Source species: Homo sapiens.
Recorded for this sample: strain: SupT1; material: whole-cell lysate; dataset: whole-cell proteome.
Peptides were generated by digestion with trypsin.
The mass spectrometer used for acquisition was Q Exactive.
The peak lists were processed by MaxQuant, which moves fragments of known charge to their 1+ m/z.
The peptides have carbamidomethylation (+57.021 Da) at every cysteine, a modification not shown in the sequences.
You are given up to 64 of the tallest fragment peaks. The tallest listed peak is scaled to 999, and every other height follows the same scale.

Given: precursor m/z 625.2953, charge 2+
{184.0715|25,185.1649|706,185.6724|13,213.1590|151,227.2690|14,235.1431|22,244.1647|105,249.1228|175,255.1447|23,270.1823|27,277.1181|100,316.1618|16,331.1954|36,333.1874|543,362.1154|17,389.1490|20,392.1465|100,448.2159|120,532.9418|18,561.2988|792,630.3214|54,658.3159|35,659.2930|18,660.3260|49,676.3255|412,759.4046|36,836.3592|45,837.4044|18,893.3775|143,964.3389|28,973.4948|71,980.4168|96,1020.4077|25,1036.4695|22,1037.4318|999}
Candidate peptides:
#1 VIGSGCN[Deamidated]LDSAR (prob. 99%)
Modified residues: deamidation on N7; Chemical formula: C49H84N16O20S; Share of listed intensity explained: 82%; Bond coverage: 8 of 11; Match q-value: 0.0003; Precursor neutral mass: 1248.576 Da; Order not shown by the fragments: V1-I2, S10-R12
Fragment matches:
| m/z | ion |
|---|---|
| 1037.4318 | y10 |
| 561.2988 | y5 |
| 185.1649 | a2 |
| 333.1874 | y3 |
| 676.3255 | y6 |
| 213.1590 | b2 |
| 893.3775 | y8 |
| 448.2159 | y4 |
| 980.4168 | y9 |
| 836.3592 | y7 |
| 658.3159 | y6-H2O |
| 270.1823 | b3 |
| 1020.4077 | y10-NH3 |
| 389.1490 | CN[Deamidated]L internal |
| 659.2930 | y6-NH3 |
| 362.1154 | GSGC internal |
| 316.1618 | y3-NH3 |